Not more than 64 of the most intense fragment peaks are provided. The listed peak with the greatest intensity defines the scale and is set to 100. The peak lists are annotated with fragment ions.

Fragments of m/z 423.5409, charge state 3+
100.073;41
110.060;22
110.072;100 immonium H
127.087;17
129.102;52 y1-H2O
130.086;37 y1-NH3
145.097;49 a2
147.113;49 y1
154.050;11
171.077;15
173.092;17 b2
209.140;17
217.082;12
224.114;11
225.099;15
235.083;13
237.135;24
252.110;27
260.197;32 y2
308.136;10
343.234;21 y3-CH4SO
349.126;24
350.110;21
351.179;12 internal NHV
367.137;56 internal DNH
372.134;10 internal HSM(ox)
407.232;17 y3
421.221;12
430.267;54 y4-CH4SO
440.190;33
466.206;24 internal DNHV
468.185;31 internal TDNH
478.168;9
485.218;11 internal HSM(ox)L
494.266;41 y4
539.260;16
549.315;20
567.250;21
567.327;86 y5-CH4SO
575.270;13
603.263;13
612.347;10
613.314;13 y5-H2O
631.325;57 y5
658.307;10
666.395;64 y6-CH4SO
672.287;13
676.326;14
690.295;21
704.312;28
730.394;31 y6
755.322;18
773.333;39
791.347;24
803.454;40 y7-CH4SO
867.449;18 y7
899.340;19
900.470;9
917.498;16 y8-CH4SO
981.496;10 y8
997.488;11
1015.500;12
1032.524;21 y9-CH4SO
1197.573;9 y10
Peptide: ATDNHVHSM(ox)LK - 99%
Mods: oxidation on M9 | Formula: C52H85N17O18S | Share of listed intensity explained: 60% | Protein: Scavenger receptor class A member 3 (SCARA3, Q6AZY7)

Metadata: The biological source of the sample is Homo sapiens. Proteolytic digestion was not part of the sample preparation. For these measurements the instrument was Orbitrap Fusion.